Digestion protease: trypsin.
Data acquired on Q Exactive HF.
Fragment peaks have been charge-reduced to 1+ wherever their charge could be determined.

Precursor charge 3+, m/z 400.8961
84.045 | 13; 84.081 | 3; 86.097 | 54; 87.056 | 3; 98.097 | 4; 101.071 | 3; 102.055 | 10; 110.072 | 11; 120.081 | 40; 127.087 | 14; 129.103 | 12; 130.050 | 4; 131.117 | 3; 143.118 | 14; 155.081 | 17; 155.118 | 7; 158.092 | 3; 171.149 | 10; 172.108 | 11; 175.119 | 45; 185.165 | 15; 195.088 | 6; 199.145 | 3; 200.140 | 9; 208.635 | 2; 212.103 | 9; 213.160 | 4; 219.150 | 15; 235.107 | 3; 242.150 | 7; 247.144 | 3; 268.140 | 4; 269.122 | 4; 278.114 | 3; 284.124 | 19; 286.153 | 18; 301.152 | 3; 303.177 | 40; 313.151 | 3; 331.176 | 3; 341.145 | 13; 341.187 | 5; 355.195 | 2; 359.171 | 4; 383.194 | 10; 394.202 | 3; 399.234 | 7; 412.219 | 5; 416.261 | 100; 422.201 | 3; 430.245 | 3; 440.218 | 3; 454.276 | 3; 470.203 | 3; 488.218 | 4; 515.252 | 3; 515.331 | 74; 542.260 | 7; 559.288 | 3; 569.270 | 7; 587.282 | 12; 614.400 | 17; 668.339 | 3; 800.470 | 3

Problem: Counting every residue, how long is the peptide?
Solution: Length: 11 residues.

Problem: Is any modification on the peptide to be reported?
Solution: No reportable modification.

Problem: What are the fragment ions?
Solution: y1 175.119, y2 303.177, y3 416.261, y3++ 208.635, y4 515.331, y5 614.400, y7 800.470, b2 247.144, b6 587.282, y1-NH3 158.092, y3-NH3 399.234, b3-H2O 286.153, b6-H2O 569.270, b7-H2O 668.339, a2 219.150, a6 559.288, internal-GP-CO 127.087, internal-GP 155.081, internal-VV-CO 171.149, internal-VI-CO 185.165, internal-VV 199.145, internal-GPG 212.103, internal-VI 213.160, internal-IQ 242.150, internal-PGE 284.124, internal-GPGE 341.145, internal-FGPG 359.171, internal-PGEV 383.194, Imm-E-H2O 84.045, Imm-L/I 86.097, Imm-Q 101.071, Imm-E 102.055, Imm-F 120.081

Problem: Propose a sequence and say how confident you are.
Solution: VFGPGEVVIQR, 99%